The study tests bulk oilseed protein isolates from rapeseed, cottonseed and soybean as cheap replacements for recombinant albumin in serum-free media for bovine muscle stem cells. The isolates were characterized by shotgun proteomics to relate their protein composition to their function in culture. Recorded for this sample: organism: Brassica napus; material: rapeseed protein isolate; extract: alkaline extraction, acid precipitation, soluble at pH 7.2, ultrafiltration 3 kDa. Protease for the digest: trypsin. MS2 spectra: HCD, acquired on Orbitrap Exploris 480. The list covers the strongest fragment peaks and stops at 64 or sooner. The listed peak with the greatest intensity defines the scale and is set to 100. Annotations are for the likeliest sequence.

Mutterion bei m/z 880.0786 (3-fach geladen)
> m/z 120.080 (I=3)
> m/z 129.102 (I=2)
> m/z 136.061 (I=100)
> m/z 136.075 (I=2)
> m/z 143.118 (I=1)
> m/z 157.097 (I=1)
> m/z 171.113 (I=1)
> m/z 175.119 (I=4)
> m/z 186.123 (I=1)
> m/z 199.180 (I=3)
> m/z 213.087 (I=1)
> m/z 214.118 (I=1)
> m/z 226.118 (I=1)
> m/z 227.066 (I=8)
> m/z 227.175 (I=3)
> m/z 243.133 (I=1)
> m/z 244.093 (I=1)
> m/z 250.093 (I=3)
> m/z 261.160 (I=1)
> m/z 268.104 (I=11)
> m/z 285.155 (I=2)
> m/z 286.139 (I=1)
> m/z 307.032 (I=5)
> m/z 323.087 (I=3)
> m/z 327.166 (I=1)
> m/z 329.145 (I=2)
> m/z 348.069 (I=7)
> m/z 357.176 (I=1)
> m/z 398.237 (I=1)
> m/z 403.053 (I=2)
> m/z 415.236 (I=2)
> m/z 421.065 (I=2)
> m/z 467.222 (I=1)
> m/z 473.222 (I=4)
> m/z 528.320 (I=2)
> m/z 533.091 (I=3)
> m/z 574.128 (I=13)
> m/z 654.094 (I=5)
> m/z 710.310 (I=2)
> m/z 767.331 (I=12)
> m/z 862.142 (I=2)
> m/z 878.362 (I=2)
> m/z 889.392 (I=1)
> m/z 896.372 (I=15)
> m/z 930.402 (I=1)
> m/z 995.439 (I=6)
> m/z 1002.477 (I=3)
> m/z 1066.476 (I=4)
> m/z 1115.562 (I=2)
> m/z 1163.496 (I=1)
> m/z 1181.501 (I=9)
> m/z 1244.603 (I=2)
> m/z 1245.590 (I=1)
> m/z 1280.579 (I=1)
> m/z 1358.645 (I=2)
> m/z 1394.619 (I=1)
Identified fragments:
imm Y	136.075
y1	175.119
a2	199.180
b2	227.175
internal VDA	286.139
internal NVD	329.145
internal LEN	357.176
b4	415.236
y3	467.222
b5	528.320
y5	710.310
y6	767.331
y7-H2O	878.362
y7	896.372
y8	995.439
b9	1002.477
y9	1066.476
b10	1115.562
y10-H2O	1163.496
y10	1181.501
b11	1244.603
y11	1280.579
b12	1358.645
y12	1394.619
Proposed sequence: LLMGLTDEELENVDAVEGNEYER (0.99)
Chemical formula: C111H176N28O44S
Calculated monoisotopic mass: 2637.2116 Da
Mass error: +0.9 ppm
Explained intensity: 30%
Observed mass: 2637.214 Da
Residues the ladder does not order: M3-G4, T6-E9, N19-E20, Y21-E22